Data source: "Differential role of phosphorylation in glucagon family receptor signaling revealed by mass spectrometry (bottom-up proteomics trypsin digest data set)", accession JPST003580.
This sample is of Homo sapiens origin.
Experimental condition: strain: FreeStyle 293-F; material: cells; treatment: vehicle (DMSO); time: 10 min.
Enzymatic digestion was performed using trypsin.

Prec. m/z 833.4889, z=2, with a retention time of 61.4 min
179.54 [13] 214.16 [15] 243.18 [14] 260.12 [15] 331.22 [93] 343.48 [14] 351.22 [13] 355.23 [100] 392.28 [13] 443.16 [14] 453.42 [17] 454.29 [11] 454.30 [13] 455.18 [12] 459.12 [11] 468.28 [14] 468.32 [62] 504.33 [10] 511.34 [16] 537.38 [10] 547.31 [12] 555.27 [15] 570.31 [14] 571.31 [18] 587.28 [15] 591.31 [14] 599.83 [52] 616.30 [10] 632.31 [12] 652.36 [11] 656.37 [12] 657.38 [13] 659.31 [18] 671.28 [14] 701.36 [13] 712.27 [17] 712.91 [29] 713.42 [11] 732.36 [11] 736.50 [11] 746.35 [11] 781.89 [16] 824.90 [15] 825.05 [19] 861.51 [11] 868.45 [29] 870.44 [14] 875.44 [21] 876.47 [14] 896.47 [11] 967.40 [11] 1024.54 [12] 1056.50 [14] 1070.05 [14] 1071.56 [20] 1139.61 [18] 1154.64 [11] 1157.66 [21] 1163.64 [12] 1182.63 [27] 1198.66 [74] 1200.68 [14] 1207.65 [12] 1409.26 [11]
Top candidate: (cam)-IALLPLLQAETDRR
Posterior probability: 40%
Lower-ranked matches: nothing close
Labelled peaks:
179.54 [13][n/a] 214.16 [15][n/a] 243.18 [14][n/a] 260.12 [15][n/a] 331.22 [93][y2] 343.48 [14][n/a] 351.22 [13][n/a] 355.23 [100][b3] 392.28 [13][n/a] 443.16 [14][n/a] 453.42 [17][n/a] 454.29 [11][n/a] 454.30 [13][n/a] 455.18 [12][n/a] 459.12 [11][n/a] 468.28 [14][n/a] 468.32 [62][b4] 504.33 [10][n/a] 511.34 [16][n/a] 537.38 [10][n/a] 547.31 [12][n/a] 555.27 [15][n/a] 570.31 [14][n/a] 571.31 [18][n/a] 587.28 [15][n/a] 591.31 [14][y10-NH3^2] 599.83 [52][y10^2] 616.30 [10][n/a] 632.31 [12][n/a] 652.36 [11][internal-PLLQAE] 656.37 [12][y11^2] 657.38 [13][n/a] 659.31 [18][y5-NH3] 671.28 [14][n/a] 701.36 [13][n/a] 712.27 [17][n/a] 712.91 [29][y12^2] 713.42 [11][n/a] 732.36 [11][n/a] 736.50 [11][n/a] 746.35 [11][n/a] 781.89 [16][n/a] 824.90 [15][n/a] 825.05 [19][n/a] 861.51 [11][n/a] 868.45 [29][n/a] 870.44 [14][n/a] 875.44 [21][y7] 876.47 [14][n/a] 896.47 [11][n/a] 967.40 [11][n/a] 1024.54 [12][n/a] 1056.50 [14][n/a] 1070.05 [14][n/a] 1071.56 [20][n/a] 1139.61 [18][n/a] 1154.64 [11][n/a] 1157.66 [21][n/a] 1163.64 [12][n/a] 1182.63 [27][n/a] 1198.66 [74][y10] 1200.68 [14][n/a] 1207.65 [12][n/a] 1409.26 [11][n/a]